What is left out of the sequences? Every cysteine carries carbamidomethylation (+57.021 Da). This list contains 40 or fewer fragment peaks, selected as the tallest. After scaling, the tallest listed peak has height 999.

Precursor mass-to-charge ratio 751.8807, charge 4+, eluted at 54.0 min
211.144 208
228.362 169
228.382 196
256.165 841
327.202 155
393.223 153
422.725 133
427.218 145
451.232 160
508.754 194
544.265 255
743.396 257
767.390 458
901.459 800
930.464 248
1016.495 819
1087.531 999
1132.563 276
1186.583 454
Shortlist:
1. AALAAVMNPPKSEDLYFVADGTGGHVFAR (90%)
Formula: C135H206N36O40S | Calculated monoisotopic mass: 3003.4913 Da | Explained intensity: 75% | Order not fixed by the main ion series: A1-L3, A5-F17, G23-V26, F27-R29
Explained peaks: b3 (256.17), b4 (327.20), y3 (393.22), y8(2+) (422.73), y9(2+) (451.23), y10(2+) (508.75), y11(2+) (544.27), y7 (743.40), y9 (901.46), y10 (1016.50), y11 (1087.53), y12 (1186.58)

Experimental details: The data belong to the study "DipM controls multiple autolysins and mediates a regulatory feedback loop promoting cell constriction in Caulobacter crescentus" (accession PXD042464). In terms of species, the sample is from Caulobacter vibrioides. Sample details: strain: NA1000 derivative; material: cells; extract: anti-FLAG co-immunoprecipitation after formaldehyde crosslinking. Proteolysis: trypsin. Which instrument and fragmentation? Q Exactive Plus and HCD.